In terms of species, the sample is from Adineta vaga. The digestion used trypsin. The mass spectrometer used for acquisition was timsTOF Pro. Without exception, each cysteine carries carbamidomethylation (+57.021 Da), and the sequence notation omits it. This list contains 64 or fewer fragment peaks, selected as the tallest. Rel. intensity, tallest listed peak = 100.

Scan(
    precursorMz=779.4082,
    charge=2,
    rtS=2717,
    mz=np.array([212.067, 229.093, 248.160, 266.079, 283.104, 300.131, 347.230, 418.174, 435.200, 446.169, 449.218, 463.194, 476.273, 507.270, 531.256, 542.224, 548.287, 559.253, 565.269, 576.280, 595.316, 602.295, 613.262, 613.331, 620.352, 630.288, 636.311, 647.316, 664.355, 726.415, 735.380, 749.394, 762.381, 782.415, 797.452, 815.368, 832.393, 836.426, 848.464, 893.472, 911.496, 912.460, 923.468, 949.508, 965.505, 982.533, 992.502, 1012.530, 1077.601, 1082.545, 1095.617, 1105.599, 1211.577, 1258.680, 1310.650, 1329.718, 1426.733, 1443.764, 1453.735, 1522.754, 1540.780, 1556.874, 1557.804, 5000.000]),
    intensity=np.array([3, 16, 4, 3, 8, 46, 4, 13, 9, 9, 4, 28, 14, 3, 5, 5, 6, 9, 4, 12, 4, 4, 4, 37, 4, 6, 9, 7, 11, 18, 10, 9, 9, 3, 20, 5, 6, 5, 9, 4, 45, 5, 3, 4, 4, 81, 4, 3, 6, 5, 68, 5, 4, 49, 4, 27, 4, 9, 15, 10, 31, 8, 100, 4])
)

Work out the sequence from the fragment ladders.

The precursor at m/z 779.4082, charge 2+, has a neutral mass of 1556.802 Da.

y-ion series, C-terminus onward, starting at 19.018 (water plus a proton):
y2 248.160: +229.142 = a gap that may be K + T (this step gives no order)
y3 347.230: +99.070 = V
y4 476.273: +129.043 = E
y5 613.331: +137.058 = H
y6 726.415: +113.084 = L/I
y7 797.452: +71.037 = A
y8 911.496: +114.044 = N
y9 982.533: +71.037 = A
y10 1095.617: +113.084 = L/I
y11 1258.680: +163.063 = Y
y12 1329.718: +71.038 = A
y13 1443.764: +114.046 = N
Between the last y ion and the whole peptide (MH+): 114.05 = N

b-ion ladder, read starting at the N-terminus, from a single proton (1.007):
b2 229.093: +228.086 = a gap that may be M + P, or N + N (this step gives no order)
b3 300.131: +71.038 = A
b4 463.194: +163.063 = Y
b5 576.280: +113.086 = L/I
b6 647.316: +71.036 = A
b8 832.393: +185.077 = a gap that may be A + N, or G + Q (this step gives no order)
b10 1082.545: +250.152 = a gap that may be H + L/I (this step gives no order)
b11 1211.577: +129.032 = E
b12 1310.650: +99.073 = V
What remains between the final b ion and the whole peptide (MH+, less water)? 229.15 = a gap that may be K + T (this step gives no order)

Sequence with mass gaps: NNAYLANALHEV[229.142]. L = Leu or Ile.

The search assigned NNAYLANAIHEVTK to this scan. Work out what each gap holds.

The gap of 229.142 is TK, calculated 229.143.
Total: 1556.795 Da calculated, 1556.802 Da from the precursor.

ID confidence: 0.99
Fragment ions: b2-NH3 212.067 | b2 229.093 | y2 248.160 | b3-NH3 283.104 | b3 300.131 | y3 347.230 | a4 435.200 | b4-NH3 446.169 | b4 463.194 | y4 476.273 | a5 548.287 | b5-NH3 559.253 | b5 576.280 | y5-H2O 595.316 | y5 613.331 | b6-NH3 630.288 | b6 647.316 | y6 726.415 | y7 797.452 | b8-NH3 815.368 | b8 832.393 | y8 911.496 | y9-NH3 965.505 | y9 982.533 | y10-H2O 1077.601 | b10 1082.545 | y10 1095.617 | b11 1211.577 | y11 1258.680 | b12 1310.650 | y12 1329.718 | y13-NH3 1426.733 | y13 1443.764 | precursor 1557.804